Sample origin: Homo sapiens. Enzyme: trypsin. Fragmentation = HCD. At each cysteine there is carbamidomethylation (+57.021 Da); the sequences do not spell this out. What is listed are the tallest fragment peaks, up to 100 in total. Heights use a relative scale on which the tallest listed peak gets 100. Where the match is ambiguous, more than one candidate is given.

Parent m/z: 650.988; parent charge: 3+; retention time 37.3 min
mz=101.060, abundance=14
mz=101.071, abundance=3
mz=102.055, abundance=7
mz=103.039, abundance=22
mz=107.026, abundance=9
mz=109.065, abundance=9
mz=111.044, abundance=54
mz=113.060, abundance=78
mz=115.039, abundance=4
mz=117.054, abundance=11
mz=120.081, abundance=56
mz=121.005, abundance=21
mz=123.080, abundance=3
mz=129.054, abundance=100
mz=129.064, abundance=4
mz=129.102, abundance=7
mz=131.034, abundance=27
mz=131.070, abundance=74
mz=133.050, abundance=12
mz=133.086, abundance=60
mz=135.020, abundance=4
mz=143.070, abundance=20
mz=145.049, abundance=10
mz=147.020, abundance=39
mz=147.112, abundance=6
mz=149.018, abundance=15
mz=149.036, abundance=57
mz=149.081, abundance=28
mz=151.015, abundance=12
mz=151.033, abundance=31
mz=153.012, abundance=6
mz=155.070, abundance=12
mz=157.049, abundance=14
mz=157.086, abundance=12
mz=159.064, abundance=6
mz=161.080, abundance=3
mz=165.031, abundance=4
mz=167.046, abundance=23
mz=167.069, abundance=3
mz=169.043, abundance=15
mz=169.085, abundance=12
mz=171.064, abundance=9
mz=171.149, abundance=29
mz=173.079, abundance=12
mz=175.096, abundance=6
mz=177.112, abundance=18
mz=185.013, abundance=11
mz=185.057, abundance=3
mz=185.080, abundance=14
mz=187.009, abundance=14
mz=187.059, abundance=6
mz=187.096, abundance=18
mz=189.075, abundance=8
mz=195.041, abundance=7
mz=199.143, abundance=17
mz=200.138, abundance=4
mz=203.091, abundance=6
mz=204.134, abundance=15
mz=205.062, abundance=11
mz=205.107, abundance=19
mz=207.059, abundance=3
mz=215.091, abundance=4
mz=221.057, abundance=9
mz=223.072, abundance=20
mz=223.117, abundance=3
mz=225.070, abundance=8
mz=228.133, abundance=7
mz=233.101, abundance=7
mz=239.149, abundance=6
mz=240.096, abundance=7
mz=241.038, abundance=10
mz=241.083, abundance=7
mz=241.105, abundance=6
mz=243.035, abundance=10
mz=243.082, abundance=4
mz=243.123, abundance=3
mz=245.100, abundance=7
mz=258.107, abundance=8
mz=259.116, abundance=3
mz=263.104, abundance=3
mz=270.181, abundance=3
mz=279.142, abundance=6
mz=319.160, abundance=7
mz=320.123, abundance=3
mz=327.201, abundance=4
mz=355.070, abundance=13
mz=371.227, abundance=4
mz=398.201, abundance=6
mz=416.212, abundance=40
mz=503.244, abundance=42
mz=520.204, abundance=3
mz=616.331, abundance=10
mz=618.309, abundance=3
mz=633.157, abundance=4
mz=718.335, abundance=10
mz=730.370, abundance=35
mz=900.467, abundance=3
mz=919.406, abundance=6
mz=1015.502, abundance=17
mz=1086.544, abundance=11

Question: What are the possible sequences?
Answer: VVAEGFDFAN[+0.9840]GINISPDGK
Conf.: near certain

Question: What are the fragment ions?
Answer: 147.11 [y1]; 204.13 [y2]; 319.16 [y3]; 416.21 [y4]; 503.24 [y5]; 616.33 [y6]; 730.37 [y7]; 900.47 [y9]; 1015.50 [y10]; 1086.54 [y11]; 199.14 [b2]; 270.18 [b3]; 718.34 [b7]; 129.10 [y1-H2O]; 398.20 [y4-H2O]; 243.12 [y5-H2O 2+]; 171.15 [a2]; 240.10 [AEG-H2O internal]; 258.11 [AEG internal]; 320.12 [GFD internal]; 102.06 [imm. E]; 120.08 [imm. F]